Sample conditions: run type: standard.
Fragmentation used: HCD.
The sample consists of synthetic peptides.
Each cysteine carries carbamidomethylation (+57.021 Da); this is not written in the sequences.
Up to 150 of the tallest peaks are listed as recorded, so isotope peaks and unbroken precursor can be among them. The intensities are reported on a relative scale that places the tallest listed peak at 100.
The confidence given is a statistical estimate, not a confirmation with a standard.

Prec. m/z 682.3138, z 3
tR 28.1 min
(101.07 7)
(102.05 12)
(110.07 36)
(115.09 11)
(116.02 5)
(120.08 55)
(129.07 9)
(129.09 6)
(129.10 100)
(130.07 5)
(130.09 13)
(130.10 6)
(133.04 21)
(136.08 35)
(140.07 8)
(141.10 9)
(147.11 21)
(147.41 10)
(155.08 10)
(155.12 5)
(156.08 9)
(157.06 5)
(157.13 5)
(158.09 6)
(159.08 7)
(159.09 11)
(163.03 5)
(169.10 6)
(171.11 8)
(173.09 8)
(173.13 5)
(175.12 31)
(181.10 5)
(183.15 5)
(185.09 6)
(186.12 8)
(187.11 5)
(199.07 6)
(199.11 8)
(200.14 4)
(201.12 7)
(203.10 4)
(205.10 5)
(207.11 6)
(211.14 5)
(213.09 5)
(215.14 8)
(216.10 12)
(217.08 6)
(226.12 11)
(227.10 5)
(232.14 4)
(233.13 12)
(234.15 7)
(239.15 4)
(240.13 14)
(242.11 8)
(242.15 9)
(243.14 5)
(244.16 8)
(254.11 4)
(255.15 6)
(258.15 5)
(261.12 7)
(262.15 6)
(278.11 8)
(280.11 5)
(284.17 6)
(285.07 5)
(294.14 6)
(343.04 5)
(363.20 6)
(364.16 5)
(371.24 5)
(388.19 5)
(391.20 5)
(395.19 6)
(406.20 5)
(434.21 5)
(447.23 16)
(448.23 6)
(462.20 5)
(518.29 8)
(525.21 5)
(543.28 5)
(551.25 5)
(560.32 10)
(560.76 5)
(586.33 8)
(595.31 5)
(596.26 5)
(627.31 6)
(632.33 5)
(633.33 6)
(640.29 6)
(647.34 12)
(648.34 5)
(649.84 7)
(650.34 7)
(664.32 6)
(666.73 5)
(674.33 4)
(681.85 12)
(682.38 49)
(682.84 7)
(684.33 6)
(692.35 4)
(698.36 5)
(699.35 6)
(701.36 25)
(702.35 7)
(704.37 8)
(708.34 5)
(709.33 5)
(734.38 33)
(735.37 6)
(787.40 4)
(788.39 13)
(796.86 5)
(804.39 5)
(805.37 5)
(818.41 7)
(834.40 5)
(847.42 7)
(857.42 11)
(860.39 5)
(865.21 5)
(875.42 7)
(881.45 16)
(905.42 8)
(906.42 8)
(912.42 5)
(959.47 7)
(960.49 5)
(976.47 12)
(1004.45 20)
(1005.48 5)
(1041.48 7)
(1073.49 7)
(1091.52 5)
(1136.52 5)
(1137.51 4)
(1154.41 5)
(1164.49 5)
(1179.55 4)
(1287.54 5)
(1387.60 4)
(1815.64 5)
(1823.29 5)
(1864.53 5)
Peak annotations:
* 101.07 = immonium Q
* 102.05 = immonium E
* 120.08 = immonium F
* 133.04 = immonium C(cam)
* 158.09 = y1-17
* 175.12 = y1
* 186.12 = b3^2
* 232.14 = y2
* 371.24 = b3
* 447.23 = y4
* 448.23 = y4 13C
* 543.28 = y5-17
* 560.32 = y5
* 586.33 = b5
* 647.34 = y6
* 648.34 = y6 13C
* 684.33 = b6-17
* 701.36 = b6
* 734.38 = y7
* 788.39 = b7
* 847.42 = a8
* 857.42 = b8-18
* 875.42 = b8
* 881.45 = y8
* 1004.45 = b9
* 1041.48 = y9
* 1164.49 = b10
Peptide call: RLTSQDSSECFSSLSQGR [almost certain, 99%]
Intensity explained: 27%
Bond coverage: 13 of 17
Observed mass: 2043.920 Da